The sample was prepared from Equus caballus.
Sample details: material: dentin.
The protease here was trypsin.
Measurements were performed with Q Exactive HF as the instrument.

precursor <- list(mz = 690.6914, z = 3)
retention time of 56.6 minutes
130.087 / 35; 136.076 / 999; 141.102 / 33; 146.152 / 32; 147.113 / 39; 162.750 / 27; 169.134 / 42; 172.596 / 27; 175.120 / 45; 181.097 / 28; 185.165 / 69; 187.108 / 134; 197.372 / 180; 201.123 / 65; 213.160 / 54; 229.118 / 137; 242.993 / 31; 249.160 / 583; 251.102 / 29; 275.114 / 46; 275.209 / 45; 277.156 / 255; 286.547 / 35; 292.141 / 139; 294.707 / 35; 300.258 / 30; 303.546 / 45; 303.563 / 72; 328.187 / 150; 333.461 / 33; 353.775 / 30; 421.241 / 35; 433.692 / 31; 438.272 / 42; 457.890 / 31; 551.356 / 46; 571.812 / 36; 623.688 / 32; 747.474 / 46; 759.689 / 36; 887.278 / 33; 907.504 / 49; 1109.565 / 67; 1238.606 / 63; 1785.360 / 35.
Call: YLVLDVEESDC[Carbamidomethyl]PVLYKK - 0.99
Molecular formula: C94H148N20O30S; Monoisotopic mass: 2069.0391 Da; Share of listed intensity explained: 68%; Backbone bonds with an ion: 9 of 16; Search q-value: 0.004; Protein: Histidine-rich glycoprotein (hrg, A0A915VF08); Location: 71-87; Order not fixed by the main ion series: Y1-L2, V3-E7, S9-D10, P12-V13
Explained peaks: y1-NH3 at 130.087 | Imm-Y at 136.076 | y1 at 147.113 | LV-CO internal at 185.165 | LD-CO internal at 201.123 | LV internal at 213.160 | LD internal at 229.118 | a2 at 249.160 | y2 at 275.209 | b2 at 277.156 | VLD internal at 328.187 | y3-NH3 at 421.241 | y3 at 438.272 | y4 at 551.356 | y6 at 747.474 | y7 at 907.504 | y9 at 1109.565 | y10 at 1238.606